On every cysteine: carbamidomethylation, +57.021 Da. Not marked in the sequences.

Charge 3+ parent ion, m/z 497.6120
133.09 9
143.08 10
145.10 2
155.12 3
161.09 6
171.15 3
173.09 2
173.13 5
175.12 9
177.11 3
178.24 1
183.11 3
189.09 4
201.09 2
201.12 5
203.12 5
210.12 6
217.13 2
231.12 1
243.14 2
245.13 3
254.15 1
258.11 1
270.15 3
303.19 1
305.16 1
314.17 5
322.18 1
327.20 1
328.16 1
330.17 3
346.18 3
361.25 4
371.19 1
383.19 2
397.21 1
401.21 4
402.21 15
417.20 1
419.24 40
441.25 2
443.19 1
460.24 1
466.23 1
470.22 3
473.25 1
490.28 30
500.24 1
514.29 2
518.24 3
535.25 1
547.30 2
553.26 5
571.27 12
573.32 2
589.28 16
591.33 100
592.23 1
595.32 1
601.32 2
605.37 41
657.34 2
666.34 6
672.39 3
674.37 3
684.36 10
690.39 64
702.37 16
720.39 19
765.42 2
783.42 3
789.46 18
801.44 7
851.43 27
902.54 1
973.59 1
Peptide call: TSSLEALVVTAPFR (prob. 99%)
Calculated mass: 1489.8140 Da
Precursor mass error: +0.1 ppm
Matched intensity: 70%
Bond coverage: 10 of 13
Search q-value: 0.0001
Organism: Trichoplusia ni
Measured neutral mass: 1489.814 Da
Stretches of unproven order: T1-S2, S3-E5
What each peak is: TA-CO internal at 145.10; a2 at 161.09; TA internal at 173.09; SL-CO internal at 173.13; y1 at 175.12; SL-H2O internal at 183.11; b2 at 189.09; EA internal at 201.09; SL internal at 201.12; y3 2+ at 210.12; PF-CO internal at 217.13; LE internal at 243.14; PF internal at 245.13; b3-H2O at 258.11; TAP internal at 270.15; y2-NH3 at 305.16; LEA internal at 314.17; y2 at 322.18; SLE internal at 330.17; b4-H2O at 371.19; y3-NH3 at 402.21; SSLE internal at 417.20; y3 at 419.24; y4-NH3 at 473.25; y4 at 490.28; b5-H2O at 500.24; b5 at 518.24; b6-H2O at 571.27; y5-H2O at 573.32; b6 at 589.28; y5 at 591.33; y6-H2O at 672.39; a7 at 674.37; b7-H2O at 684.36; y6 at 690.39; b7 at 702.37; b8-H2O at 783.42; y7 at 789.46; b8 at 801.44; y8 at 902.54; y9 at 973.59

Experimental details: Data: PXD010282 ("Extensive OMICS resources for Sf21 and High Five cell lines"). Species listed for the study: Spodoptera frugiperda and Trichoplusia ni. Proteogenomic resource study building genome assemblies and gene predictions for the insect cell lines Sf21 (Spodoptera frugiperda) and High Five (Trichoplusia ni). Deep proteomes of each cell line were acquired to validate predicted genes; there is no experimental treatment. Recorded for this sample: strain: High Five; material: cells; extract: tryptic peptides, high pH reversed-phase prefractionated; method: MaxQuant Andromeda peak list, HCD FTMS. Digestion: trypsin. Multiply charged fragments may be listed at their singly charged m/z, since the data were charge-deconvoluted.